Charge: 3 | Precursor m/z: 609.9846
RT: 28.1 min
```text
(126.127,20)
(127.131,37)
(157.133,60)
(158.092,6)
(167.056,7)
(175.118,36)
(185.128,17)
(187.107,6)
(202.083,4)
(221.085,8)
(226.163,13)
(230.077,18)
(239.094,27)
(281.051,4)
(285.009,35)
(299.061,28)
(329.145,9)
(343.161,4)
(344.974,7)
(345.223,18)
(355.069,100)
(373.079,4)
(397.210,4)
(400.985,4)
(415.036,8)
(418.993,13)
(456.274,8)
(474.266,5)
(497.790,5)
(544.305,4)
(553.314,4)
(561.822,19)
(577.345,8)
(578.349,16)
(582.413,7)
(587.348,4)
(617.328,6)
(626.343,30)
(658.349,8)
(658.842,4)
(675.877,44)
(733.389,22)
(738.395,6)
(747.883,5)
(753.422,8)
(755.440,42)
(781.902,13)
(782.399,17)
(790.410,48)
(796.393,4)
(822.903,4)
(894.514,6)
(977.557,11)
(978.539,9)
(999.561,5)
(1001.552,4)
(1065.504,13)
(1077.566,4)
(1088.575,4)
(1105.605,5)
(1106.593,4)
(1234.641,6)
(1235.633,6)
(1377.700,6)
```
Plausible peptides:
  ALNDVEQM[Oxidation]RPAIEAVR | confident
PTMs: oxidation on M8 | Molecular formula: C76H130N24O26S | Theoretical neutral mass: 1826.9309 Da | Share of listed intensity explained: 23% | Bonds covered: 7 of 15 | Organism: Actinosynnema pretiosum | Cleavage: one end was not made by the enzyme | Order taken from the database: A1-L2, N3-M8, P10-A11, A14-V15
Annotated peaks:
mz,ion
175.118,y1
345.223,y3
474.266,y4
587.348,y5
755.440,y7
456.274,y8++
185.128,b2
158.092,y1-NH3
894.514,y8-NH3
157.133,a2
329.145,int(NDV)
343.161,int(LND)

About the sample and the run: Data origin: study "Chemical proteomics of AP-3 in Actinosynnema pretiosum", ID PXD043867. Source species: Actinosynnema pretiosum. Sample conditions: strain: ATCC 31280; material: mycelium cell lysate; genotype: wild type; extract: photoaffinity probe pull-down, streptavidin enrichment; tmt mix: dead-YNE control probe (126) and QG-YNE AP-3 probe (127). Proteolysis was carried out with trypsin. Acquisition details: instrument Orbitrap Fusion Lumos, fragmentation HCD.